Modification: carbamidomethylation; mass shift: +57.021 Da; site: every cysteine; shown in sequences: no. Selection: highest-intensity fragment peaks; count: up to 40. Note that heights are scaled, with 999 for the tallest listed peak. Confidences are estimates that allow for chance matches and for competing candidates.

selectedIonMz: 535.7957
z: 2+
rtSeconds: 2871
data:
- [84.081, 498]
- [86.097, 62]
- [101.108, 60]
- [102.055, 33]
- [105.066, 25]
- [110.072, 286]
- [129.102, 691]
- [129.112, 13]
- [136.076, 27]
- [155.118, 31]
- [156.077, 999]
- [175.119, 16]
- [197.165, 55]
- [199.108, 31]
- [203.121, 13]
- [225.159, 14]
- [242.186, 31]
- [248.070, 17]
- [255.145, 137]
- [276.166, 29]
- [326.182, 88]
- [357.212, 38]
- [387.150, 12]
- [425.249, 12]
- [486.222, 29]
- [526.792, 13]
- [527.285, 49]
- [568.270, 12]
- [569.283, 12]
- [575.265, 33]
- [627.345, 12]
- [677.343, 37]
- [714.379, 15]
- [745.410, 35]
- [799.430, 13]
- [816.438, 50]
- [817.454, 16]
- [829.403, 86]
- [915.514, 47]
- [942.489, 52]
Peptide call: KLDSTTVAVH (high, 99%)
Modified residues: none
Chemical formula: C46H79N13O16
Backbone bonds with an ion: 8 of 9
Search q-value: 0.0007
Protein: LIM zinc-binding domain-containing protein (NEMVEDRAFT_v1g214299, A7SLW0)
Species: Nematostella vectensis
Specificity: one end was not made by the enzyme
Order taken from the database: none
Peak labels: {"immonium K-NH3": 84.081, "immonium L/I": 86.097, "a1": 101.108, "immonium H": 110.072, "y1": 156.077, "b2-NH3": 225.159, "b2": 242.186, "y2": 255.145, "y3": 326.182, "b3": 357.212, "y4": 425.249, "precursor-H2O^2+": 526.792, "precursor-NH3^2+": 527.285, "y6": 627.345, "y7": 714.379, "b7": 745.410, "b8": 816.438, "y8": 829.403, "b9": 915.514, "y9": 942.489}

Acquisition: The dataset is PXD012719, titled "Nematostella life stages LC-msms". The sample was prepared from Nematostella vectensis. Proteolysis: trypsin. Fragmentation by HCD; spectra measured on Q Exactive.